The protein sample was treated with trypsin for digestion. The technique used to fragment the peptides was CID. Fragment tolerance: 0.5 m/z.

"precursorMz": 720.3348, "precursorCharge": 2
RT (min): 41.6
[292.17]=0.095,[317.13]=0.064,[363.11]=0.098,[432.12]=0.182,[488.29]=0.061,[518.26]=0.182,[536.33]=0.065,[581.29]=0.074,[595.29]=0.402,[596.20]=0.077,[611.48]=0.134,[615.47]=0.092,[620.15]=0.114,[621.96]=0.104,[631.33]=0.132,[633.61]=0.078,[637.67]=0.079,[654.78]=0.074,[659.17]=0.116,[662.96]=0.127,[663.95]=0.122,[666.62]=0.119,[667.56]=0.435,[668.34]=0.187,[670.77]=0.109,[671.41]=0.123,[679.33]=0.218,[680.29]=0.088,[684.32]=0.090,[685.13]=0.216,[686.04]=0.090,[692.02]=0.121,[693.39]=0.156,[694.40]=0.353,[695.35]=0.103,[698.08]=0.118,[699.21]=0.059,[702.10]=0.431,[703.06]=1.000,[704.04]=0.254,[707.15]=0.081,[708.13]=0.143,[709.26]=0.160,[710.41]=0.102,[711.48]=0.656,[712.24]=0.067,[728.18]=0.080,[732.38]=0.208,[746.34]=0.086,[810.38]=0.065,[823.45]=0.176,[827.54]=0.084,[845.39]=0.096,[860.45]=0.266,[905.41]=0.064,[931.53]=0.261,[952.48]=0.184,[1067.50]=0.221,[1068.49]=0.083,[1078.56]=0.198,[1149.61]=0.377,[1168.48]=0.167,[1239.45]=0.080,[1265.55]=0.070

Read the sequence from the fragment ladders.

The 2+ precursor at m/z 720.3348 corresponds to a neutral mass of 1438.655 Da.

Beginning at water plus a proton (19.018), read the y ions from the C-terminus:
y? 317.13: +298.11 = residues not identified by this step
y? 432.12: +114.99 = D
y? 595.29: +163.17 = Y
y? 694.40: +99.11 = V
y? 823.45: +129.05 = E
y? 952.48: +129.03 = E
y? 1067.50: +115.02 = D
y? 1168.48: +100.98 = T
y? 1239.45: +70.97 = A
Subtract the last y ion from the whole peptide (MH+): 200.21 = a mass that would fit A + E, or L/I + S, or T + V

The b ions, taken from the N-terminus, build up from a proton (1.007):
b? 488.29: +487.28 = residues not identified by this step
b? 746.34: +258.05 = a mass that would fit E + E
b? 845.39: +99.05 = V
b? 1265.55: +420.16 = residues not identified by this step
From the final b ion to the whole peptide (MH+ minus water): 156.10 = R

Between the cleavages of b 1265.55 and y 317.13, by the precursor mass: 142.01 = a mass that would fit A + A

Putting the steps together: [200.21]ATDEEVYD[142.01]R. This is not a full sequence.

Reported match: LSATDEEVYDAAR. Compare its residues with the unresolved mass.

- LS: calculated 200.116, observed 200.21
- AA: calculated 142.074, observed 142.01
The peptide's calculated mass is 1438.658 Da.

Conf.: very strong, 99%
Identified fragments: 711.48 precursor-H2O++, 595.29 y5, 694.40 y6, 1067.50 y9, 952.48 y8, 432.12 y4, 823.45 y7, 1168.48 y10, 695.35 y6 M+1, 845.39 b8, 746.34 b7, 1068.49 y9 M+1, 1239.45 y11, 596.20 y5 M+1, 654.78 y12-H2O++, 1265.55 b12, 317.13 y3, 488.29 b5